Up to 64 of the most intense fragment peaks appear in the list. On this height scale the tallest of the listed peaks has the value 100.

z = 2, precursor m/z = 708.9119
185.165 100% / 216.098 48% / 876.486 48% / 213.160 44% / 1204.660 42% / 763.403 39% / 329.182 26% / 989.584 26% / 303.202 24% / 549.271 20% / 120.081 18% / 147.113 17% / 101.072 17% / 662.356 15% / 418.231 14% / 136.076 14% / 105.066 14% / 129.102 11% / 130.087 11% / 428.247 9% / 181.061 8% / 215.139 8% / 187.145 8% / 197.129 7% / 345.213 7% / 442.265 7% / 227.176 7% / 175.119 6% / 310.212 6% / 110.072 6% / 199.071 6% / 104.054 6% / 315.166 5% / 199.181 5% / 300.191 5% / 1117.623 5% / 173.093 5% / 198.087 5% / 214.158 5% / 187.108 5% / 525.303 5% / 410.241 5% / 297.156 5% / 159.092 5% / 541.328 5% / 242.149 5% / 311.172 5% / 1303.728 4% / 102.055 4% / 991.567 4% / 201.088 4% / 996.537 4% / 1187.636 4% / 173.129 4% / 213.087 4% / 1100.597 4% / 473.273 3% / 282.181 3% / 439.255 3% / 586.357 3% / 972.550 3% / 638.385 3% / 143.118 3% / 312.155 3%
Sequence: IVSQLLTLMDGVK
Conf.: high, 99%
Close rivals: none found
PTMs: none | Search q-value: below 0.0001
Matched peaks: 101.072 immonium Q | 104.054 immonium M | 129.102 y1-H2O+ | 130.087 y1-NH3+ | 147.113 y1+ | 185.165 a2+ | 187.108 VS internal | 187.145 LT-CO internal | 197.129 LT-H2O internal | 198.087 SQ-H2O internal | 199.181 LL-CO internal | 213.160 b2+ | 215.139 LT internal | 216.098 SQ internal | 227.176 LL internal | 242.149 QL internal | 282.181 b3-H2O+ | 297.156 VSQ-H2O internal | 300.191 b3+ | 303.202 y3+ | 311.172 SQL-H2O internal | 315.166 VSQ internal | 329.182 SQL internal | 410.241 b4-H2O+ | 418.231 y4+ | 428.247 b4+ | 442.265 SQLL internal | 541.328 b5+ | 549.271 y5+ | 662.356 y6+ | 763.403 y7+ | 876.486 y8+ | 972.550 y9-NH3+ | 1100.597 y10-NH3+ | 1117.623 y10+ | 1187.636 y11-NH3+ | 1204.660 y11+ | 1303.728 y12+

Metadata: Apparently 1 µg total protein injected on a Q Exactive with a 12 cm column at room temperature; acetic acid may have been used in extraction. The digestion used trypsin. Fragmentation was done with HCD.